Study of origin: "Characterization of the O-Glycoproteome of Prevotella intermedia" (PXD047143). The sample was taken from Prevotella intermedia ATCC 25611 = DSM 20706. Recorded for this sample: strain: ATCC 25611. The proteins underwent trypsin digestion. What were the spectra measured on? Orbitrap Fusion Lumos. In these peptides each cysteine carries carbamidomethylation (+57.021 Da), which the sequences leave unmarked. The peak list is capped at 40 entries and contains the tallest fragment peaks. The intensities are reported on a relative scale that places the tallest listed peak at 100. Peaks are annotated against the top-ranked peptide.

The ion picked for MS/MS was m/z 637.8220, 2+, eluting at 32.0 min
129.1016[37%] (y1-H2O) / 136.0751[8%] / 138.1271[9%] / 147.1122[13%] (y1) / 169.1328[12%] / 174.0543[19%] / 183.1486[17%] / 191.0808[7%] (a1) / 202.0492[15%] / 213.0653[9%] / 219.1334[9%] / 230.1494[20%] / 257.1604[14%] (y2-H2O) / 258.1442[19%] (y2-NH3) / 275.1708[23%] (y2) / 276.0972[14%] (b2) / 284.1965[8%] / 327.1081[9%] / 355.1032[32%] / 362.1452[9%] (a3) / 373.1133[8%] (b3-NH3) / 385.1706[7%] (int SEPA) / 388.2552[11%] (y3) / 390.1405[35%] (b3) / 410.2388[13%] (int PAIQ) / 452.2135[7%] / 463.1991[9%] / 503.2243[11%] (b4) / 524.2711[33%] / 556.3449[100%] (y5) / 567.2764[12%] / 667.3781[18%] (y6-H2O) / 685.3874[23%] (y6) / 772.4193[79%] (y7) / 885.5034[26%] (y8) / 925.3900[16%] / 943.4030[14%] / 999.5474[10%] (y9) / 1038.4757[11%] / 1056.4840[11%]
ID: W[Dioxidation]GNLSEPAIQK [fairly high, 90%]
Theoretical neutral mass: 1273.6303 Da
Mass error: -0.6 ppm
Matched intensity: 63%
Measured neutral mass: 1273.629 Da